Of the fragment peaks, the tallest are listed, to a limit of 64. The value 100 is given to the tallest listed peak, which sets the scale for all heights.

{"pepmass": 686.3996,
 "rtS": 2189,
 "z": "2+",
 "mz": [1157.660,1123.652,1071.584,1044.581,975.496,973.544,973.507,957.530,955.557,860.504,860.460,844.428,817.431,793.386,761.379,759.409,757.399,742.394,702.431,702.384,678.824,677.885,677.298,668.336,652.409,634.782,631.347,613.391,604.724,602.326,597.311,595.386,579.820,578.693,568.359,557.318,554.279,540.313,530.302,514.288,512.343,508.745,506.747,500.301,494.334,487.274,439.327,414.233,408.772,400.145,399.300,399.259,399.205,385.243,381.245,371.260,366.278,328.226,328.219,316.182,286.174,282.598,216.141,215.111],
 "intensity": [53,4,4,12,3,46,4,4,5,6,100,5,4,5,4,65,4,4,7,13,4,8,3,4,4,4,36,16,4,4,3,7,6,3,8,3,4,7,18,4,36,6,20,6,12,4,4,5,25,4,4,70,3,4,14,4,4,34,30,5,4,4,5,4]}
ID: TIIAITGATGQLGR, probability 99%
Modified residues: none
Elemental formula: C59H106N18O19
Error: -2.6 ppm
Share of listed intensity explained: 70%
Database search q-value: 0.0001
Fragment ions: 530.302 is y5, 631.347 is y6, 702.384 is y7, 759.409 is y8, 860.460 is y9, 973.544 is y10, 487.274 is y10(2+), 1044.581 is y11, 1157.660 is y12, 328.226 is b3, 399.259 is b4, 512.343 is b5, 613.391 is b6, 215.111 is y2-17, 742.394 is y8-17, 514.288 is y11-17(2+), 381.245 is b4-18, 494.334 is b5-18, 595.386 is b6-18, 652.409 is b7-18, 1123.652 is b12-17, 677.885 is parent-17(2+), 286.174 is internal AIT

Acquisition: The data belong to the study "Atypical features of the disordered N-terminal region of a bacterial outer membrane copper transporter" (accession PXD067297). Organism of origin: Caulobacter vibrioides NA1000. The sample: strain: NA1000; medium: PYE. The protease here was trypsin. Acquisition instrument: timsTOF Pro.